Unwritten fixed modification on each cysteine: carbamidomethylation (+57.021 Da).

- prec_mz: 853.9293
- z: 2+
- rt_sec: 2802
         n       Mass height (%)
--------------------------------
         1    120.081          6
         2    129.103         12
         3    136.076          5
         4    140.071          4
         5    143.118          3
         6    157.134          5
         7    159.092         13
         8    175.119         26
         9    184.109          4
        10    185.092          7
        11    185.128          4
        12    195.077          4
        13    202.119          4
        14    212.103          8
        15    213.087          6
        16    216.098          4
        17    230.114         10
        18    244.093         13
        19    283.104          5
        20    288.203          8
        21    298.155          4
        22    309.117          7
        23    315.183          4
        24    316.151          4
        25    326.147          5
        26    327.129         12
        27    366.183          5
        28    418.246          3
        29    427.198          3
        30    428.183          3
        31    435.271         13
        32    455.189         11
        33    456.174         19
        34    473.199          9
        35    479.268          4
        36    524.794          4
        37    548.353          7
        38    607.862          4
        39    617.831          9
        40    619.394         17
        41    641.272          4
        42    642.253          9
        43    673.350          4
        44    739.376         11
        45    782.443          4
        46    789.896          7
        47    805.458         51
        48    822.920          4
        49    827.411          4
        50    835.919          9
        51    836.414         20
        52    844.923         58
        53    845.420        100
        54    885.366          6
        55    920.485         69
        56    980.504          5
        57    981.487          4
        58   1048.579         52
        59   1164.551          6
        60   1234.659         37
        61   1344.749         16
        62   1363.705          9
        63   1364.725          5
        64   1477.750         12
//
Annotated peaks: 175.119 = y1, 288.203 = y2, 435.271 = y3, 548.353 = y4, 619.394 = y5, 805.458 = y7, 920.485 = y8, 1048.579 = y9, 524.794 = y9^2, 1234.659 = y10, 617.831 = y10^2, 1363.705 = y11, 1477.750 = y12, 739.376 = y12^2, 789.896 = y13^2, 230.114 = b2, 473.199 = b4, 418.246 = y3-NH3, 673.350 = y11-H2O^2, 212.103 = b2-H2O, 213.087 = b2-NH3, 326.147 = b3-H2O, 327.129 = b3-NH3, 455.189 = b4-H2O, 456.174 = b4-NH3, 641.272 = b5-H2O, 642.253 = b5-NH3, 202.119 = a2, 844.923 = prec-H2O^2, 845.420 = prec-NH3^2, 157.134 = internal-AL-CO, 185.128 = internal-AL, 216.098 = internal-TN, 244.093 = internal-NE, 315.183 = internal-WK, 120.081 = immonium F, 159.092 = immonium W
Rank 1: QTNEWKDGEALFLR, probability 99%
Modified residues: none
Intensity explained: 80%
Cleavages seen: 12 of 13
Order not shown by the fragments: G8-E9

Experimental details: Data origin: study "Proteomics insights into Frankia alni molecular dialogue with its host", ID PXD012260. Species sampled: Frankia alni ACN14a. Protease used: trypsin. Acquisition instrument: Q Exactive.